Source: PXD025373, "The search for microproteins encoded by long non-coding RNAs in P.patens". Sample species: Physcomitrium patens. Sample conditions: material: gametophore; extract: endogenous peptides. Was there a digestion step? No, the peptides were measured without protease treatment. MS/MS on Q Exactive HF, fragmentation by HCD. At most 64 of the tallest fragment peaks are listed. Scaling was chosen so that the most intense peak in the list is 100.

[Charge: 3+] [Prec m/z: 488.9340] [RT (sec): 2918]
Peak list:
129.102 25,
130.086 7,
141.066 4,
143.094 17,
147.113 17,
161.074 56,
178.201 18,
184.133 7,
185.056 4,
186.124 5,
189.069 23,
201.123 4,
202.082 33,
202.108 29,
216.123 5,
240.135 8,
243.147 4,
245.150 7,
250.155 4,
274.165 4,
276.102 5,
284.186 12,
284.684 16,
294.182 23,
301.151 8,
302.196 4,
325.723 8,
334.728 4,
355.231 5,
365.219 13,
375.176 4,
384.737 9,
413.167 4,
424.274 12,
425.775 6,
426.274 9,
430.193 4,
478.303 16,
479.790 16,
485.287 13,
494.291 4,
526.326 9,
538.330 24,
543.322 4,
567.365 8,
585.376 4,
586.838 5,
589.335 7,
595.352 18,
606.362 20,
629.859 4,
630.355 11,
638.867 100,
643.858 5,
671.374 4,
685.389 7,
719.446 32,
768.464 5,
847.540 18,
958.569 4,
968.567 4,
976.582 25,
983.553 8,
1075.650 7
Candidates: {"GMSNVEKIQLAFK": 0.99}
Mods: none; Formula: C65H109N17O19S; Monoisotopic mass: 1463.7806 Da; Cleavages seen: 11 of 12; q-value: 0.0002; Protein match: Uncharacterized protein (LOC112291799, A0A2K1JIX3); Organism: Physcomitrium patens; Order taken from the database: G1-M2
Annotation: y1 at 147.113 | y2 at 294.182 | y3 at 365.219 | y4 at 478.303 | y5 at 606.362 | y6 at 719.446 | y7 at 847.540 | y7²⁺ at 424.274 | y8 at 976.582 | y9 at 1075.650 | y9²⁺ at 538.330 | y10²⁺ at 595.352 | y11²⁺ at 638.867 | b2 at 189.069 | b3 at 276.102 | y1-H2O at 129.102 | y1-NH3 at 130.086 | y5-NH3 at 589.335 | y8-H2O at 958.569 | y8-H2O²⁺ at 479.790 | y10-NH3²⁺ at 586.838 | y11-H2O²⁺ at 629.859 | y11-NH3²⁺ at 630.355 | a2 at 161.074 | SN internal at 202.082 | SNV internal at 301.151 | IQLA internal at 426.274 | SNVE internal at 430.193